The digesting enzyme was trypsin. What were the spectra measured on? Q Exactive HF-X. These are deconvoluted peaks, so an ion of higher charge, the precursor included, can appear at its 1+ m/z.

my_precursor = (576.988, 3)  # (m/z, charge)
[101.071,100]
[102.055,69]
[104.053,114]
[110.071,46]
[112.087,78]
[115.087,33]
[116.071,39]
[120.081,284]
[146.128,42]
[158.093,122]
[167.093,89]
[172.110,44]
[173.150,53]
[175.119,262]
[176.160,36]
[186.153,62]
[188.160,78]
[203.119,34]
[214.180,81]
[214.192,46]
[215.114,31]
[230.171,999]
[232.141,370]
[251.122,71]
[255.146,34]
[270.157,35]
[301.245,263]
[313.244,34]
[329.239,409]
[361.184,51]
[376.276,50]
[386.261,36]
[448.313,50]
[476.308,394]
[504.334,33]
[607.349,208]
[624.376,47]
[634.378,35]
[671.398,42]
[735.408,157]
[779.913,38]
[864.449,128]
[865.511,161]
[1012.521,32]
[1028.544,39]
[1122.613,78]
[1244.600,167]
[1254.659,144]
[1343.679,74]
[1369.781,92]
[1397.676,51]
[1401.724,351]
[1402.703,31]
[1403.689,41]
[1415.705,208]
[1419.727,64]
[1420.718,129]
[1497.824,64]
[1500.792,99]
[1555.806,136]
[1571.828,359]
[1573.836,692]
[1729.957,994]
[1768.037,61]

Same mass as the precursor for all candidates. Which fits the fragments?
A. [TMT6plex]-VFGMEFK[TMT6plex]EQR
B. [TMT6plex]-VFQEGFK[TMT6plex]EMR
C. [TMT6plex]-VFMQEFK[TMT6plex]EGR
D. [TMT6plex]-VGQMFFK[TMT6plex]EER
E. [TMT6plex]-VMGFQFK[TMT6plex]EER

Choice C ([TMT6plex]-VFMQEFK[TMT6plex]EGR). How many b and y ions does each candidate match? 3 for A, 3 for B, 11 for C, 4 for D and 2 for E.

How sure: near certain, 99%
Peak assignments:
230.171  cleaved tag
329.239  b1
476.308  b2
232.141  y2
120.081  immonium F
301.245  a1
175.119  y1
607.349  b3
865.511  y5
735.408  b4
864.449  b5
158.093  y1-NH3
104.053  immonium M
101.071  immonium Q
1122.613  y7
112.087  immonium R-NH3
102.055  immonium E
1497.824  b8
361.184  y3
448.313  a2
634.378  internal EFK[TMT6plex]
215.114  y2-NH3